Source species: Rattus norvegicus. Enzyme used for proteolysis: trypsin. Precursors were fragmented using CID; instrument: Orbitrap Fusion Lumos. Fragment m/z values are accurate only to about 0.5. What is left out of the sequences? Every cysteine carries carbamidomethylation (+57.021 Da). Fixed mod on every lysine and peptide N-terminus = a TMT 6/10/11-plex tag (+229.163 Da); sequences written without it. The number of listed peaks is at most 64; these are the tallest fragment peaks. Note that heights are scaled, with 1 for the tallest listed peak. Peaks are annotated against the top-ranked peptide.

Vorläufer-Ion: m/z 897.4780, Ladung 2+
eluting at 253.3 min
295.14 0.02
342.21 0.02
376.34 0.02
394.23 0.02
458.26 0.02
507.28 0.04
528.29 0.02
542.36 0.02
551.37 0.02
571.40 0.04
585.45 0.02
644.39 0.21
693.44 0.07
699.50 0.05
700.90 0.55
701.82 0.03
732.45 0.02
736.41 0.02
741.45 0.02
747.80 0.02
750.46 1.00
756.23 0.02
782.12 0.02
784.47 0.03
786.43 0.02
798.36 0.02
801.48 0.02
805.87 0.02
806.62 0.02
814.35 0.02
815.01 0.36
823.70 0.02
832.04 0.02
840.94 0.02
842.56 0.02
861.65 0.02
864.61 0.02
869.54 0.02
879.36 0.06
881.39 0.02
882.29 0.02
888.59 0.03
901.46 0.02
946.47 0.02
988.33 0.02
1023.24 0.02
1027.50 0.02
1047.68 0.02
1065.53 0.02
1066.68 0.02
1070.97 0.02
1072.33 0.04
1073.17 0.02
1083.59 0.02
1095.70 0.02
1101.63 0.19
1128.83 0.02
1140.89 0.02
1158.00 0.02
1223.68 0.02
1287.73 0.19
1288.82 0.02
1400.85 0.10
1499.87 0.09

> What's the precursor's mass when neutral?
It is 1792.941 Da, since (m/z − 1.00728) × 2 gives that value.

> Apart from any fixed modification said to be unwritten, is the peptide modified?
No modification to report.

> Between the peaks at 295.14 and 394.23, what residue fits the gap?
The spacing comes out at 99.09. That corresponds to valine (V), residue mass 99.07.

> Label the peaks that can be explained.
295.14 [y2 +EF]; 394.23 [y3 +V]; 507.28 [y4 +L]; 693.44 [y5 +W]; 806.62 [y6 +L]; 571.40 [b3 +EVI]; 699.50 [b4 +Q]; 1101.63 [b8]; 1287.73 [b9 +W]; 1400.85 [b10 +L]; 1499.87 [b11 +V]; 376.34 [y3-H2O]; 1083.59 [b8-H2O]; 888.59 [p-H2O(2+)]; 1288.82 [b9 isotope]

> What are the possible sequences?
EVIQSDSLWLVEF
Posterior probability: 99%
Alternatives: none found

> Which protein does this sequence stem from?
Protein disulfide-isomerase A6 (Pdia6, Q63081), residues 38 to 50.

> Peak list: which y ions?
y2, y3, y4, y5 and y6.

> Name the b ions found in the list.
b3, b4, b8, b9, b10 and b11.

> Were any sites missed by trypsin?
Count: 0.